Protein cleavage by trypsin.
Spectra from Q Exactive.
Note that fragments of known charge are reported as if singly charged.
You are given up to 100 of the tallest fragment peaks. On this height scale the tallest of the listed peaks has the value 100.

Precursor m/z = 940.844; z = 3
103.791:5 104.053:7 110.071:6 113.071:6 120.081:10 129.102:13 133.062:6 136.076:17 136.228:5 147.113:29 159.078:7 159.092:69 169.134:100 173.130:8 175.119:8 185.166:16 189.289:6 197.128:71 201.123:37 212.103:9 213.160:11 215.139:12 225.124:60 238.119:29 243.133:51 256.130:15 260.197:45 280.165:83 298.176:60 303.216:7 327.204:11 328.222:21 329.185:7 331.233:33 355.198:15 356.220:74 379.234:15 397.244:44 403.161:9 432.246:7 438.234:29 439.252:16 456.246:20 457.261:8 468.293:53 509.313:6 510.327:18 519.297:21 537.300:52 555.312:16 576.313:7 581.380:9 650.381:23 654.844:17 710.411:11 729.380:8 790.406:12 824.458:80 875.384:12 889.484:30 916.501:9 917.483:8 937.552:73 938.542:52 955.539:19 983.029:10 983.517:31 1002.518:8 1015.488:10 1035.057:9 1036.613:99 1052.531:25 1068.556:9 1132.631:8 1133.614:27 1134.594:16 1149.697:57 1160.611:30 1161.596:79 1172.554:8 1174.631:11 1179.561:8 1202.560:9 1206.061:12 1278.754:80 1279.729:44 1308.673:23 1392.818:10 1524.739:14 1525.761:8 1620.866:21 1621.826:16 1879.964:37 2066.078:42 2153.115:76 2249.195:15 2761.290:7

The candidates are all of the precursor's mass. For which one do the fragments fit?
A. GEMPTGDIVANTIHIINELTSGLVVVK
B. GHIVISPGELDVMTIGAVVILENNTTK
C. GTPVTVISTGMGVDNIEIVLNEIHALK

C. Ion types: b and y; matched: 2 for A, 1 for B and 20 for C.

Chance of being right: 0.99
Ions assigned:
internal-PV-CO 169.134
y9 1036.613
internal-TPV-H2O 280.165
y11 1278.754
y7 824.458
y20 2153.115
internal-IEI 356.220
y8 937.552
internal-PV 197.128
internal-TPV 298.176
internal-IE-H2O 225.124
y10 1149.697
y4 468.293
b6-H2O 537.300
internal-IE 243.133
y2 260.197
internal-PVTV 397.244
y19 2066.078
internal-VT 201.123
y3 331.233
b3-H2O 238.119
b5-H2O 438.234
y1 147.113
y21^2 1133.614
b7-H2O 650.381
b5 456.246
internal-PVTVI 510.327
b6 555.312
internal-VI-CO 185.166
b3 256.130
b4 355.198
y21-NH3 2249.195
y1-H2O 129.102
internal-IE-CO 215.139
y6 710.411
internal-VI 213.160
a4 327.204
y22-NH3^2 1174.631
y18^2 983.029
y20-NH3^2 1068.556
y5 581.380
b16-NH3 1525.761
internal-VT-CO 173.130
b2 159.078
Imm-M 104.053
Imm-H 110.071